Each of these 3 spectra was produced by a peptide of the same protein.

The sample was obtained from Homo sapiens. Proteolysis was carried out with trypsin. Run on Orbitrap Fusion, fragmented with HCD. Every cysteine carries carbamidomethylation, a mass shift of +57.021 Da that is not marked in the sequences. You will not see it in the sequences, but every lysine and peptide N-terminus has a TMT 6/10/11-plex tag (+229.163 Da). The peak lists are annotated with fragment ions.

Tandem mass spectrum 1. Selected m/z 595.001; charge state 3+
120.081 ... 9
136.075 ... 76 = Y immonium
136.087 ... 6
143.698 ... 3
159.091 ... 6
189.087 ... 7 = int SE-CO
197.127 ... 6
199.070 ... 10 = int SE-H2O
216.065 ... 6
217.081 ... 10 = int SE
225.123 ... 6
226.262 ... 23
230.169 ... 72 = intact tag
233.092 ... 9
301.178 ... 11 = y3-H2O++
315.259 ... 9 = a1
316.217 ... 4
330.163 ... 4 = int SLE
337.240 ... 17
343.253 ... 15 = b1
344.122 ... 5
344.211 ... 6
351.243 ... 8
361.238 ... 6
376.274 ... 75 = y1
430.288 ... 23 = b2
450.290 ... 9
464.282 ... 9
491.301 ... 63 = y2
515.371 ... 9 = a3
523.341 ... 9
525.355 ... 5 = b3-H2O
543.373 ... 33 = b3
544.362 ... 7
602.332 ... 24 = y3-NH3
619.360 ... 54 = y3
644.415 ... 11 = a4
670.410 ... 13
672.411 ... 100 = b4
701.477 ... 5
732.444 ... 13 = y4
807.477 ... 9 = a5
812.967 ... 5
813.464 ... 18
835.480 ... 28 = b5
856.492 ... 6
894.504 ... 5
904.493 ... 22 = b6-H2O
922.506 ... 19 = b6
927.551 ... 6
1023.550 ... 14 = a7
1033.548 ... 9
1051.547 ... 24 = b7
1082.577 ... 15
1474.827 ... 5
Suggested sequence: ISLEYSELQDK (confidence 99%)

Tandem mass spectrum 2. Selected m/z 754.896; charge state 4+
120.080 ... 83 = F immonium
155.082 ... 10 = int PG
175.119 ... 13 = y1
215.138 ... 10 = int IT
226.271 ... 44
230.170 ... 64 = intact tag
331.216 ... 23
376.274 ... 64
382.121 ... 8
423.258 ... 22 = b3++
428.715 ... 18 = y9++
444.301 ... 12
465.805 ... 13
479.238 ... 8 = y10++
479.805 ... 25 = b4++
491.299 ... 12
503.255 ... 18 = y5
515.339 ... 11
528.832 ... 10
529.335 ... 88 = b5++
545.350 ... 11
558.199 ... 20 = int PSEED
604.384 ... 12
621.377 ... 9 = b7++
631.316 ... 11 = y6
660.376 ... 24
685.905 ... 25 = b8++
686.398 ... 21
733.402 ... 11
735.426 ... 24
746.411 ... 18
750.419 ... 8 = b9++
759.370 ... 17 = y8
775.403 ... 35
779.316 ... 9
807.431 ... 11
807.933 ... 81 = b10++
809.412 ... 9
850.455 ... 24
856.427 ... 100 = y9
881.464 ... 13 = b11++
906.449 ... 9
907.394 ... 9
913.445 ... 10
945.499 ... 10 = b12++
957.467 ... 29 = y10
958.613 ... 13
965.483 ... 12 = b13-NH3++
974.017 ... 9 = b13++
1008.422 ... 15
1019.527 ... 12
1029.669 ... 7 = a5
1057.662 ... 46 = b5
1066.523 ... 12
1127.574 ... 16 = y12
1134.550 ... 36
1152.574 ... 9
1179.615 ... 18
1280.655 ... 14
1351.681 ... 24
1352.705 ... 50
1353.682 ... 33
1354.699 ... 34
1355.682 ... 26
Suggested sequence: KEELVPSEEDFQGITPGAQGPSSR (confidence 99%)

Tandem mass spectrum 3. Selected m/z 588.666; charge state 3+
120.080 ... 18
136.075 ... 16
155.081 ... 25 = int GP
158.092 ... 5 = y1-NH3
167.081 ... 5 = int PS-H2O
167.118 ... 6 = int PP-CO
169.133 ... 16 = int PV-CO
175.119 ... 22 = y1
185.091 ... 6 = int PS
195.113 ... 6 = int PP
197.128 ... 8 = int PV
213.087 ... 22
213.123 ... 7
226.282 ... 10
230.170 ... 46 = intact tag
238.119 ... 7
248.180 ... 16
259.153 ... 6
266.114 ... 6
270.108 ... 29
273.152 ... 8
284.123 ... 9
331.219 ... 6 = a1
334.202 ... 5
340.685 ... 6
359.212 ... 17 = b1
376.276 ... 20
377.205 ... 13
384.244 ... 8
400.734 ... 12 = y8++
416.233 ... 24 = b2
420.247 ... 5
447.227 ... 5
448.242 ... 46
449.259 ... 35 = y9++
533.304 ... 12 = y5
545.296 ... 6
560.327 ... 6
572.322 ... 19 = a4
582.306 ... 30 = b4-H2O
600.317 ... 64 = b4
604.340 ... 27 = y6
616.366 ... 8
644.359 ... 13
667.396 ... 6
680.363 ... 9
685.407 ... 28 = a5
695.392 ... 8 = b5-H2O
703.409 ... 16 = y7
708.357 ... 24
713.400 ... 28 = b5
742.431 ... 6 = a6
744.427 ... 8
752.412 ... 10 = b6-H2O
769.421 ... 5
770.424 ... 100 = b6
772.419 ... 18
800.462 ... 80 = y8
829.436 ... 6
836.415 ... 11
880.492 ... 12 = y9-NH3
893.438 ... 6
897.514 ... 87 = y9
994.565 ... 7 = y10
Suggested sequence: EGPSLGPPPVASALSR (confidence 99%)

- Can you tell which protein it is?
  E3 ubiquitin-protein ligase BRE1B (RNF40, O75150).

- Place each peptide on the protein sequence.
  ISLEYSELQDK (254-264), KEELVPSEEDFQGITPGAQGPSSR (579-602), EGPSLGPPPVASALSR (618-633).

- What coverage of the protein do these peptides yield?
  5% of the protein: 51 of 1001 residues.